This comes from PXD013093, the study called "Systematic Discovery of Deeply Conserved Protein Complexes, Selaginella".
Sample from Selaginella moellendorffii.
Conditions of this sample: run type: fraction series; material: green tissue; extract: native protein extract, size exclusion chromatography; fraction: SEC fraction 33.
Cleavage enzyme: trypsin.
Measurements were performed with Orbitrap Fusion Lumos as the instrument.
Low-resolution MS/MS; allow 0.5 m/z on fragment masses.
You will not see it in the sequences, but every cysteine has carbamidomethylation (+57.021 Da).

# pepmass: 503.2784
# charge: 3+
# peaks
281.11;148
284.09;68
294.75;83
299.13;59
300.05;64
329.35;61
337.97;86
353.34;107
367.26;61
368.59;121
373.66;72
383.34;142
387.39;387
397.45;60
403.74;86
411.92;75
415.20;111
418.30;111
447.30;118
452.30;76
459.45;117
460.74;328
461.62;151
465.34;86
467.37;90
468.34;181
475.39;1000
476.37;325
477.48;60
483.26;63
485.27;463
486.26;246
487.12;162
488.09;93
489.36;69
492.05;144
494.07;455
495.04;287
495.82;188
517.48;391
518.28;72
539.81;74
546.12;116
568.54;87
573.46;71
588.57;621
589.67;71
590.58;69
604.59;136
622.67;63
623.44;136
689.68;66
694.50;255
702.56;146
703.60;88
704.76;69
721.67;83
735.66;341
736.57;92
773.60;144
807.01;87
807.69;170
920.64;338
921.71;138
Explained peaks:
418.30	y4
475.39	y5 +G
588.57	y6 +L
735.66	y7 +F
368.59	y7^2
468.34	y9^2 +EA
573.46	b5
702.56	b6 +E
773.60	b7 +A
387.39	b7^2
920.64	b8 +F
460.74	b8^2
517.48	b9^2 +L
546.12	b10^2 +G
329.35	y3-H2O
476.37	y5+i
589.67	y6+i
703.60	b6+i
736.57	y7+i
921.71	b8+i
Leading candidate: MKEIAEAFLGATVK (prob. 0.90)
PTMs: none
Chemical formula: C68H114N16O20S
Intensity explained: 48%
Bonds covered: 6 of 13